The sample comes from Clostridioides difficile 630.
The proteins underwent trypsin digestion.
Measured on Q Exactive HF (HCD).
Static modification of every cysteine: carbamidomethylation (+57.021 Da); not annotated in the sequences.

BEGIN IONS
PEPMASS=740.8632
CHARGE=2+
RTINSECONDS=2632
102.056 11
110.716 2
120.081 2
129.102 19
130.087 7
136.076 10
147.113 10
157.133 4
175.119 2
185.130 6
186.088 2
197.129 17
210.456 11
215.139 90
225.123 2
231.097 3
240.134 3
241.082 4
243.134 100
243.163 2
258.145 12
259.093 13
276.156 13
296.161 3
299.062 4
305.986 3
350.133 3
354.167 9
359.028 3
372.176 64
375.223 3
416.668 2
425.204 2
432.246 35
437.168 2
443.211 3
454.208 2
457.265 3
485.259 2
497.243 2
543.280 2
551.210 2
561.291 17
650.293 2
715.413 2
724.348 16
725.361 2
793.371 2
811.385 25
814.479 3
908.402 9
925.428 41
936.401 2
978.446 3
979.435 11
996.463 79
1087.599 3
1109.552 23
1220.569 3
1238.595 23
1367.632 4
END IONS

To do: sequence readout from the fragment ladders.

Neutral precursor mass: 1479.712 Da, from m/z 740.8632 at charge 2+.

Start at 19.018 (water plus a proton) and follow the y series from the C-terminus:
y1 147.113: +128.095 = K
y2 276.156: +129.043 = E
y3 375.223: +99.067 = V
y4 432.246: +57.023 = G
y5 561.291: +129.045 = E
y6 724.348: +163.057 = Y
y7 811.385: +87.037 = S
y8 925.428: +114.043 = N
y9 996.463: +71.035 = A
y10 1109.552: +113.089 = L/I
y11 1238.595: +129.043 = E
y12 1367.632: +129.037 = E
Step from the final y ion to the whole peptide (MH+): 113.09 = L/I

For the b series, read from the N-terminus and start from a proton (1.007):
b2 243.134: +242.127 = a gap, perhaps E + L/I, or K + N
b3 372.176: +129.042 = E
b4 485.259: +113.083 = L/I

The peptide comes out as LEEIANSYEGVEK, calculated mass 1479.709 Da. Note that the steps do not separate L from I.

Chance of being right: 0.99
Marked peaks: 102.056 is imm(E), 129.102 is y1-H2O+, 130.087 is y1-NH3+, 136.076 is imm(Y), 147.113 is y1+, 157.133 is internal IA-CO, 185.130 is internal IA, 186.088 is internal AN, 215.139 is a2+, 225.123 is b2-H2O+, 231.097 is internal EE-CO, 241.082 is internal EE-H2O, 243.134 is b2+, 258.145 is y2-H2O+, 259.093 is internal EE, 276.156 is y2+, 350.133 is internal YEG, 354.167 is b3-H2O+, 372.176 is b3+, 375.223 is y3+, 432.246 is y4+, 437.168 is internal SYEG, 443.211 is internal EEIA, 454.208 is y8-H2O++, 457.265 is a4+, 485.259 is b4+, 543.280 is y5-H2O+, 561.291 is y5+, 724.348 is y6+, 793.371 is y7-H2O+, 811.385 is y7+, 908.402 is y8-NH3+, 925.428 is y8+, 978.446 is y9-H2O+, 979.435 is y9-NH3+, 996.463 is y9+, 1109.552 is y10+, 1220.569 is y11-H2O+, 1238.595 is y11+, 1367.632 is y12+